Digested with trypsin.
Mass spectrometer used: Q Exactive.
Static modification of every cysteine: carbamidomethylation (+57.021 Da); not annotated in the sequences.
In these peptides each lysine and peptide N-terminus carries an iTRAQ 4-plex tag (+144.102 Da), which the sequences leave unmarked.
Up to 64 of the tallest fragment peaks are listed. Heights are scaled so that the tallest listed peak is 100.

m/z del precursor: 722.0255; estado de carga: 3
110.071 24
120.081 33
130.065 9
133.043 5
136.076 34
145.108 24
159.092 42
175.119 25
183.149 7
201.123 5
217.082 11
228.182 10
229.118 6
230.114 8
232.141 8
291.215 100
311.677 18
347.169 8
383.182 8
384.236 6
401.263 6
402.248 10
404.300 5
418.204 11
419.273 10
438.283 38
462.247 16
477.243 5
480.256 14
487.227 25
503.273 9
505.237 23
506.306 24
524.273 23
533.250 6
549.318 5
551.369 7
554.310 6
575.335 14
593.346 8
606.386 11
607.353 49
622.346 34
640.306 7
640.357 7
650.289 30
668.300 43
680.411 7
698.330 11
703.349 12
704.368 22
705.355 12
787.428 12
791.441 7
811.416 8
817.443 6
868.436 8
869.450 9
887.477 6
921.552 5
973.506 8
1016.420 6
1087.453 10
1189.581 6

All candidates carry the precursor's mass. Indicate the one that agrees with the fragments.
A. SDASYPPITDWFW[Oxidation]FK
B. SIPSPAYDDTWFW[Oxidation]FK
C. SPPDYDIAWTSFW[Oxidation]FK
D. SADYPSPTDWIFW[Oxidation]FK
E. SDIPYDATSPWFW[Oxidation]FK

Answer: A
Tally of matched b and y ions: 11 for A, 7 for B, 6 for C, 6 for D and 7 for E.

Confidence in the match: fairly confident, 90%
Peak assignments: 291.215 y1, 668.300 b5, 159.092 imm. W, 438.283 y2, 136.076 imm. Y, 622.346 y3-H2O, 120.081 imm. F, 650.289 b5-H2O, 487.227 b4-H2O, 145.108 intact tag, 524.273 internal-PPITD, 505.237 b4, 787.428 y4, 217.082 internal-TD, 418.204 b3, 973.506 y5, 347.169 b2, 232.141 b1, 640.357 y3, 640.306 a5, 1189.581 y7, 477.243 a4